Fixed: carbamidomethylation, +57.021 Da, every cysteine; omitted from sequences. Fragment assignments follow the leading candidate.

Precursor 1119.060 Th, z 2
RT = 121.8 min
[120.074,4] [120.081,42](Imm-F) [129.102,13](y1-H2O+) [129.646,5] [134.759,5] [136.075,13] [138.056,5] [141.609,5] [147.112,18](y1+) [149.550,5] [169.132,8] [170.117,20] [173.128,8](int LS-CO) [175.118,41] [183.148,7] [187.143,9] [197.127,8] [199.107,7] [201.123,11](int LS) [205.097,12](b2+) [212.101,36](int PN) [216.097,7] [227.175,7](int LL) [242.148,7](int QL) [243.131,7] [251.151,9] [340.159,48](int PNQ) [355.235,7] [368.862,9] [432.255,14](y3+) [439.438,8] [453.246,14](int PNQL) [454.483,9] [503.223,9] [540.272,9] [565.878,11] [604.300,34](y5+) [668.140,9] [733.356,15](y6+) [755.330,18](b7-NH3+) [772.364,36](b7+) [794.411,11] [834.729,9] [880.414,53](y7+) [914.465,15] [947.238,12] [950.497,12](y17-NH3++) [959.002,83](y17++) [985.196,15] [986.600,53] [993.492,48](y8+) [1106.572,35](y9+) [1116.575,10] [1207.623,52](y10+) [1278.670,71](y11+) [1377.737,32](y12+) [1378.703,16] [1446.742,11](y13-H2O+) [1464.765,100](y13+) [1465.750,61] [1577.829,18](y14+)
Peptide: GFDPNQLSVATLLFEGDREK picked at isotope +1
Estimated confidence: fairly high, 90%
Modified residues: none
Monoisotopic mass: 2235.1172 Da
Matched intensity: 66%
Bond coverage: 14 of 19
Protein match: Alkyldihydroxyacetonephosphate synthase, peroxisomal (AGPS, O00116)
Order taken from the database: G1-F2, P4-Q6, G16-D17, R18-E19

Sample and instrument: The sample material stems from Homo sapiens. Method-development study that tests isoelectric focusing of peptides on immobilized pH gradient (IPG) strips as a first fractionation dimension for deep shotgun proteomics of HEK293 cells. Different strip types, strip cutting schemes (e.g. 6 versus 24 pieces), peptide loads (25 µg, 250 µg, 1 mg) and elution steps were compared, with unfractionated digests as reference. Experimental condition: run type: fraction series; strain: HEK293; material: cells; dose: 1 mg peptide; fraction: 02. Proteins were digested with trypsin. Peptides were fragmented with HCD.